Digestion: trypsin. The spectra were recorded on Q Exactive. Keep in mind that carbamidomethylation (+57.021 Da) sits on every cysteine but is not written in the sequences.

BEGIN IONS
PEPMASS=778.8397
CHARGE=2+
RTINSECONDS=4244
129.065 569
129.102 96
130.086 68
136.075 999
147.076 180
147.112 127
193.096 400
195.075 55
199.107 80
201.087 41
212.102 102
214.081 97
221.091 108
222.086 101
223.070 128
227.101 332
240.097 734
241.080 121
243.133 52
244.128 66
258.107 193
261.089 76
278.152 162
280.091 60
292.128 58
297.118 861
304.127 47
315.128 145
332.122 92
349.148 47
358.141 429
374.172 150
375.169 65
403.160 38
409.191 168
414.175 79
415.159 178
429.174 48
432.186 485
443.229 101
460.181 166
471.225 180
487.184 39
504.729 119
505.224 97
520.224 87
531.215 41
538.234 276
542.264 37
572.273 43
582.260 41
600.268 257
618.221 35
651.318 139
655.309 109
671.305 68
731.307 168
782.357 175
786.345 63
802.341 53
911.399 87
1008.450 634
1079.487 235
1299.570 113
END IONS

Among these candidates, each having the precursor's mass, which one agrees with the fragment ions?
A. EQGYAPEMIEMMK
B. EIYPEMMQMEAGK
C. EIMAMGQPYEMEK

EQGYAPEMIEMMK, labeled A. The b and y ions that match come to 13 for A, 2 for B and 3 for C.

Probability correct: 99%
Peak assignments: 129.102: y(1)-H2O; 130.086: y(1)-NH3; 136.075: immonium Y; 147.112: y(1); 193.096: int(GY-CO); 199.107: int(PE-CO); 221.091: int(GY); 227.101: int(PE); 240.097: b(2)-H2O; 241.080: b(2)-NH3; 243.133: int(IE); 258.107: b(2); 261.089: int(EM); 278.152: y(2); 292.128: int(GYA); 297.118: b(3)-H2O; 315.128: b(3); 349.148: int(QGY); 358.141: int(PEM); 374.172: int(EMI); 409.191: y(3); 460.181: b(4)-H2O; 471.225: int(PEMI); 504.729: y(8)++; 520.224: y(4)-H2O; 531.215: b(5)-H2O; 538.234: y(4); 600.268: int(PEMIE); 651.318: y(5); 731.307: int(PEMIEM); 782.357: y(6); 911.399: y(7); 1008.450: y(8); 1079.487: y(9); 1299.570: y(11)